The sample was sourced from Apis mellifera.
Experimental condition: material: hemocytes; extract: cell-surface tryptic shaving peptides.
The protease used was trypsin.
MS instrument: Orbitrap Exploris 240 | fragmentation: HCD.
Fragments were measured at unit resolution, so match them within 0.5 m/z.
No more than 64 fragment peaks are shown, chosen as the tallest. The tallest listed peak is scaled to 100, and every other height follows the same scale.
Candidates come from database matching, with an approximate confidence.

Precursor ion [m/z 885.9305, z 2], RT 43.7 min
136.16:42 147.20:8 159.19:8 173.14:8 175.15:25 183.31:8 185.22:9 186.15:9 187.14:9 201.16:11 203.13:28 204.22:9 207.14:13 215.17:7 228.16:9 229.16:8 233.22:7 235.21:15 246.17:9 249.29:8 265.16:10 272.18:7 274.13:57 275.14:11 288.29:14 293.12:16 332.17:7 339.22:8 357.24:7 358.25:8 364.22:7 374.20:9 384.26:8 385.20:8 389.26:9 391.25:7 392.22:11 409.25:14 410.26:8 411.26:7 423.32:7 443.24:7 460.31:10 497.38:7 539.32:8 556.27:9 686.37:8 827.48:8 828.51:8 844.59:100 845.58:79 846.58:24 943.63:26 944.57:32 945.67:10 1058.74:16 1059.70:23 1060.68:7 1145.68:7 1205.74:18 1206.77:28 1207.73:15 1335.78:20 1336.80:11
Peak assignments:
288.29 → y(2)
389.26 → y(3)
460.31 → y(4)
844.59 → y(8)
943.63 → y(9)
1058.74 → y(10)
1205.74 → y(11)
203.13 → b(2)
274.13 → b(3)
443.24 → y(4)-17
827.48 → y(8)-17
185.22 → b(2)-18
246.17 → a(3)
409.25 → a(4)
175.15 → y(1) or a(2)
136.16 → Y immonium
Candidate: SDAYEFDVPSSIATLR, 0.99
Calculated monoisotopic mass: 1769.8472 Da; Mass error: -0.4 ppm; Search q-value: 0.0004; Source protein: Aldehyde dehydrogenase, mitochondrial (550687, A0A7M7R7A7); Position in protein: 126-141; Species: Apis mellifera; Measured neutral mass: 1769.846 Da; Termini: one end was not made by the enzyme; Residues the ladder does not order: S1-D2, Y4-E5, P9-I12, L15-R16